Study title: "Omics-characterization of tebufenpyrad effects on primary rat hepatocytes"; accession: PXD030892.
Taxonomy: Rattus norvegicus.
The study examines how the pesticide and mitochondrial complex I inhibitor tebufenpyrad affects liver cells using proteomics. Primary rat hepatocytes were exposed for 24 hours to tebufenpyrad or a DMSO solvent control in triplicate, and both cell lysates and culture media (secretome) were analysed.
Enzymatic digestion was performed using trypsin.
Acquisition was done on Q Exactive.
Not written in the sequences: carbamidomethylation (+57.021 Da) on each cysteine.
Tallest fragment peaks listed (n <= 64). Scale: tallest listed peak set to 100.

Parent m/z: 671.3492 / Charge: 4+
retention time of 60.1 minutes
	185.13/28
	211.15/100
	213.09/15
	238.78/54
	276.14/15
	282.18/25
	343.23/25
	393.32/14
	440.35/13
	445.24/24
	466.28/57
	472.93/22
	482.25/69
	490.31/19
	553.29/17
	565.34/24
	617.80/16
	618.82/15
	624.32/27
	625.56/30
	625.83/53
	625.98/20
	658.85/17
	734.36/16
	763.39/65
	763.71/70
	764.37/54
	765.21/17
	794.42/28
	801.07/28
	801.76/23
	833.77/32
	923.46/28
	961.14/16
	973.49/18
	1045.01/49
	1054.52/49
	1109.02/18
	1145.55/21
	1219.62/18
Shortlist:
#1 LAPLAEGVQEKLNHQMEGLAFQMK (highly likely, 90%)
Modified residues: none | Precursor error: +0.3 ppm | Share of listed intensity explained: 25% | Bond coverage: 9 of 23 | Protein: Apolipoprotein A-IV (Apoa4, P02651) | Residues: 223-246 | Measured neutral mass: 2681.368 Da | Residues whose order the peaks leave open: L1-A2, A5-Q15, F21-K24
Explained peaks:
	185.13/28 = b2
	211.15/100 = ?
	213.09/15 = ?
	238.78/54 = ?
	276.14/15 = ?
	282.18/25 = b3
	343.23/25 = ?
	393.32/14 = ?
	440.35/13 = ?
	445.24/24 = ?
	466.28/57 = ?
	472.93/22 = ?
	482.25/69 = ?
	490.31/19 = ?
	553.29/17 = y4
	565.34/24 = ?
	617.80/16 = ?
	618.82/15 = ?
	624.32/27 = y5
	625.56/30 = ?
	625.83/53 = ?
	625.98/20 = ?
	658.85/17 = ?
	734.36/16 = ?
	763.39/65 = y20^3+
	763.71/70 = ?
	764.37/54 = ?
	765.21/17 = ?
	794.42/28 = y7
	801.07/28 = y21^3+
	801.76/23 = ?
	833.77/32 = ?
	923.46/28 = y8
	961.14/16 = ?
	973.49/18 = b18^2+
	1045.01/49 = ?
	1054.52/49 = y9
	1109.02/18 = ?
	1145.55/21 = ?
	1219.62/18 = ?